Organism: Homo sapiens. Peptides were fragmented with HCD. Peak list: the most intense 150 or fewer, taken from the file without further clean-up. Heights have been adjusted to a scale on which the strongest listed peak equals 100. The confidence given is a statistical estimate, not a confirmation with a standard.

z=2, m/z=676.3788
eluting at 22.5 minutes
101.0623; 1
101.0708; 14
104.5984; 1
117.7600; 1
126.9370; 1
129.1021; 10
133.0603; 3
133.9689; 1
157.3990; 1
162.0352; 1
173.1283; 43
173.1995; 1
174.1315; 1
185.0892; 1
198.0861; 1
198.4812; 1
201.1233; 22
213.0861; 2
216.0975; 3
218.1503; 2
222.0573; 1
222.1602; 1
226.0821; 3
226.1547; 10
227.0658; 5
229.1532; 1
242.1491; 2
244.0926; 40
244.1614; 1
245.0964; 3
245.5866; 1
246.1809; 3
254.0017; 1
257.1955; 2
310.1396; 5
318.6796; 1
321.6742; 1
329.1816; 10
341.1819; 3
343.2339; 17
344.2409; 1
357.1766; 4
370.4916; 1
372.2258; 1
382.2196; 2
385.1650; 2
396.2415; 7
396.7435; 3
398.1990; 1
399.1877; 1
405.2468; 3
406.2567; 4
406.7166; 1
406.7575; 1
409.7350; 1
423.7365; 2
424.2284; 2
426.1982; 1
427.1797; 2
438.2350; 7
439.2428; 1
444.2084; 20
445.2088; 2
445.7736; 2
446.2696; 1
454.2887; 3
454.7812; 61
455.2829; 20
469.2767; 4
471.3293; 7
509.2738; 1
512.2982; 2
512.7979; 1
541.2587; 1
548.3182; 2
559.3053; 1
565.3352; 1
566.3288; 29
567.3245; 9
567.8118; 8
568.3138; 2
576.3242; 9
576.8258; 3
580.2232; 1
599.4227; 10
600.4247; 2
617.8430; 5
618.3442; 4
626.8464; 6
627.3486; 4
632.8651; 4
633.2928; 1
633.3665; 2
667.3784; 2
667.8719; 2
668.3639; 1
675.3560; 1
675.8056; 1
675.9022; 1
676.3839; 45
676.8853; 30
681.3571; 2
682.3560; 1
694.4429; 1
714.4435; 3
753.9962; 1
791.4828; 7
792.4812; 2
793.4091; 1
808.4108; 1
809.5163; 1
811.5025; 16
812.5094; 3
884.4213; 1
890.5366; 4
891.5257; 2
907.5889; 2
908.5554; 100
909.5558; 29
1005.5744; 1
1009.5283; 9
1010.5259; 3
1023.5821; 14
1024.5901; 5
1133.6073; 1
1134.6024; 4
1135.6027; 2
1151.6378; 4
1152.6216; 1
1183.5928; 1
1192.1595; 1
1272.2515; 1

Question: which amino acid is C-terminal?
V, that is, valine.

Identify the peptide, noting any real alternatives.
SLQDPPN(+0.98)KKPKV (0.99)

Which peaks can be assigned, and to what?
101.0708 is imm(Q), 173.1283 is a2, 174.1315 is a2 M+1, 201.1233 is b2, 213.0861 is internal DP, 216.0975 is internal QD-CO, 226.1547 is internal KP, 229.1532 is y2-NH3, 242.1491 is internal LQ, 244.0926 is internal QD, 245.0964 is internal QD M+1, 246.1809 is y2, 257.1955 is internal KK, 310.1396 is internal DPP, 329.1816 is b3, 341.1819 is internal PN(+0.98)K, 343.2339 is y3, 344.2409 is y3 M+1, 357.1766 is internal LQD, 372.2258 is internal N(+0.98)KK, 406.2567 is y7^2+, 406.7575 is y7^2+ M+1, 426.1982 is b4-H2O, 427.1797 is b4-NH3, 438.2350 is internal PPN(+0.98)K, 439.2428 is internal PPN(+0.98)K M+1, 444.2084 is b4, 445.2088 is b4 M+1, 446.2696 is y8-NH3^2+, 454.7812 is y8^2+, 455.2829 is y8^2+ M+1, 469.2767 is internal PN(+0.98)KK, 471.3293 is y4, 512.2982 is y9^2+, 512.7979 is y9^2+ M+1, 541.2587 is b5, 566.3288 is internal PPN(+0.98)KK, 567.3245 is y10-H2O^2+, 567.8118 is y10-NH3^2+, 568.3138 is y10-NH3^2+ M+1, 576.3242 is y10^2+, 576.8258 is y10^2+ M+1, 599.4227 is y5, 600.4247 is y5 M+1, 617.8430 is b11^2+, 618.3442 is b11^2+ M+1, 632.8651 is y11^2+, 633.3665 is y11^2+ M+1, 667.3784 is prec-H2O^2+, 667.8719 is prec-NH3^2+, 676.3839 is prec^2+, 676.8853 is prec^2+ M+1, 714.4435 is y6, 811.5025 is y7, 812.5094 is y7 M+1, 891.5257 is y8-NH3, 908.5554 is y8, 909.5558 is y8 M+1, 1005.5744 is y9-H2O, 1009.5283 is b9, 1010.5259 is b9 M+1, 1023.5821 is y9, 1024.5901 is y9 M+1, 1151.6378 is y10

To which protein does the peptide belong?
UDP-glucose 6-dehydrogenase (UGDH, O60701), residues 483 to 494.

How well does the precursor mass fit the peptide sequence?
Expected m/z 676.3826; deviation -5.7 ppm.